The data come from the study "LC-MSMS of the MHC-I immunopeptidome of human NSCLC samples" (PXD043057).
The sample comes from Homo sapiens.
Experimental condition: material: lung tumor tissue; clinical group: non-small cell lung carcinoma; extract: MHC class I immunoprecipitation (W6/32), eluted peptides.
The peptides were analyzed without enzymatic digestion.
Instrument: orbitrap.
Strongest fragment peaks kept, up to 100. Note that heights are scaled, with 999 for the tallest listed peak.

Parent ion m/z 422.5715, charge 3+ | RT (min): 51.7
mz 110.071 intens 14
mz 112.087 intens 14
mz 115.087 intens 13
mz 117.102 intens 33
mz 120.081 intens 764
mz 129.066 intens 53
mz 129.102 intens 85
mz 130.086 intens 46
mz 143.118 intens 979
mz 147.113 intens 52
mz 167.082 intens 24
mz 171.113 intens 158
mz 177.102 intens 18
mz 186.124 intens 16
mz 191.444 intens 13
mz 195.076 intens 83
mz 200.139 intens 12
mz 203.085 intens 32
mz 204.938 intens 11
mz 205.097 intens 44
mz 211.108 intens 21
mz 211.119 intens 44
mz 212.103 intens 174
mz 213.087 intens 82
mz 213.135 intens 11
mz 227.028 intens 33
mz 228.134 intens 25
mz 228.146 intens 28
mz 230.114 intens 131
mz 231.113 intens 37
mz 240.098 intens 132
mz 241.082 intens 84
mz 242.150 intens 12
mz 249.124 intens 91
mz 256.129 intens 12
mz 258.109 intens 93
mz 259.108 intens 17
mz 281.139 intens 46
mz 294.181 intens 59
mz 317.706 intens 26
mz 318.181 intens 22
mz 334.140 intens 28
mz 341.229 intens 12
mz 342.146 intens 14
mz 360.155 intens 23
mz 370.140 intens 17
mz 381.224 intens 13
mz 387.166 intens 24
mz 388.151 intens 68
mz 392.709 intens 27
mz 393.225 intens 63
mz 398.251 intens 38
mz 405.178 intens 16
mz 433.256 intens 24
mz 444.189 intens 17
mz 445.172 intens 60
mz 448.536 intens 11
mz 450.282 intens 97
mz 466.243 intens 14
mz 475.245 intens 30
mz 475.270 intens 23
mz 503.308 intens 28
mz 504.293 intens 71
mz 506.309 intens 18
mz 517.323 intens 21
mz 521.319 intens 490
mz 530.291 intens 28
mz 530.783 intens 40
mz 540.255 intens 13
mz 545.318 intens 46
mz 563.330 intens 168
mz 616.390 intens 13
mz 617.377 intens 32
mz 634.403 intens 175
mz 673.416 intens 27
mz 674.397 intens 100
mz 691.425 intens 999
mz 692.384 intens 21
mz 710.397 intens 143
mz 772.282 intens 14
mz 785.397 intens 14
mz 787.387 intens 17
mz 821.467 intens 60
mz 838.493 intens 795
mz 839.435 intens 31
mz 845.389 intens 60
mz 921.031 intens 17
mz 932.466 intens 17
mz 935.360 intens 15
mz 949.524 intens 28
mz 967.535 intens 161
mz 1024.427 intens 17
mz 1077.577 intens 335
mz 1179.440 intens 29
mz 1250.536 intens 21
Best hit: AVQEFGLARFK (secure)
Chemical formula: C59H92N16O15; Calculated mass: 1264.6928 Da; Cleavages seen: 9 of 10; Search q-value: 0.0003; Taxon: Homo sapiens; Observed mass: 1264.693 Da
Explained peaks: 112.087 immonium R-NH3 | 120.081 immonium F | 129.102 y1-H2O | 130.086 y1-NH3 | 143.118 a2 | 147.113 y1 | 171.113 b2 | 177.102 int. FG-CO | 200.139 int. VQ-CO | 205.097 int. FG | 228.134 int. VQ | 228.146 int. AR | 230.114 int. QE-CO | 240.098 int. QE-H2O | 242.150 int. GLA | 258.109 int. QE | 294.181 y2 | 317.706 y5 2+ | 318.181 int. FGL | 334.140 int. EFG | 341.229 int. LAR | 387.166 int. QEF-H2O | 398.251 int. GLAR | 405.178 int. QEF | 433.256 y3-NH3 | 450.282 y3 | 475.270 y8-H2O 2+ | 503.308 y4-H2O | 504.293 y4-NH3 | 521.319 y4 | 617.377 y5-NH3 | 634.403 y5 | 674.397 y6-NH3 | 691.425 y6 | 821.467 y7-NH3 | 838.493 y7 | 949.524 y8-H2O | 967.535 y8 | 1077.577 y9-H2O